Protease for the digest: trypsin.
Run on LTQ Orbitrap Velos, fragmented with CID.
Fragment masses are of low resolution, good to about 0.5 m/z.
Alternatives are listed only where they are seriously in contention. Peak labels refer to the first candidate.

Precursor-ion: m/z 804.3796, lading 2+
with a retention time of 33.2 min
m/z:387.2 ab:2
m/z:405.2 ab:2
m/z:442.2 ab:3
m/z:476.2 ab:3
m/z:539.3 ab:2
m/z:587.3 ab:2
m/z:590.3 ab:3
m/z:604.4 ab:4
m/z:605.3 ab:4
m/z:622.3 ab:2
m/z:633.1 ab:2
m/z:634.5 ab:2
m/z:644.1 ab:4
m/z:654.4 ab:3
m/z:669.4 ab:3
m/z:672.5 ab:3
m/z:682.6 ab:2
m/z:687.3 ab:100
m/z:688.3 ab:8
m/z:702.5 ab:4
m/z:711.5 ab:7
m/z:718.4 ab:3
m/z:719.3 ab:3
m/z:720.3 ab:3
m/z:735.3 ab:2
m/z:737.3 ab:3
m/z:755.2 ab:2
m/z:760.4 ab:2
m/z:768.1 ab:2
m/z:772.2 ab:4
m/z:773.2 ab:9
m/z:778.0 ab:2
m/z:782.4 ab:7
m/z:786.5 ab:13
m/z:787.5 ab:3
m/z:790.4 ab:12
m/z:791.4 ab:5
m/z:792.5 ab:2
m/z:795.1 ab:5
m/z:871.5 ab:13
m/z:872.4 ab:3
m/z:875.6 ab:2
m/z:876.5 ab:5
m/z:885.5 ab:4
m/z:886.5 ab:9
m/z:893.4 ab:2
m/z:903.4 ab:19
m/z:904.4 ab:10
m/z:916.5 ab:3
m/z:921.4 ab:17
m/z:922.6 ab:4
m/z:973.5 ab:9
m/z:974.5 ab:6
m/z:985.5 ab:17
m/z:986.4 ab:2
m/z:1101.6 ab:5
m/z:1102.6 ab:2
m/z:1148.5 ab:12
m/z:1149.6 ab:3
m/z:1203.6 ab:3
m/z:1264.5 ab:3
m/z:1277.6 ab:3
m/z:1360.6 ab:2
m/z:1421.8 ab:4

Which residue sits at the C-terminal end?
K (lysine).

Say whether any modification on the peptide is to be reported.
None.

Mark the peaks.
ion	m/z
y3+ +EEK	405.2
y4+ +A	476.2
y5+ +N	590.3
y6+ +P	687.3
y8+ +AL	871.5
y9+ +N	985.5
y10+ +Y	1148.5
y11+ +E	1277.6
y13+ +GS	1421.8
y13++	711.5
b7+	737.3
b9+ +AL	921.4
b12+ +PNA	1203.6
y3-H2O+	387.2
y6-H2O+	669.4
y7-H2O+	782.4
b5-H2O+	442.2
b7-H2O+	719.3
b7-NH3+	720.3
b8-H2O+	790.4
b9-H2O+	903.4
a9+	893.4
y6+ isotope	688.3
y8+ isotope	872.4
b9+ isotope	922.6
y9+ isotope	986.4
y10+ isotope	1149.6

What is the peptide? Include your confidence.
SVGSEYNALPNAEEK
Conf.: very strong, 99%

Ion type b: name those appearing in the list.
b7, b9 and b12.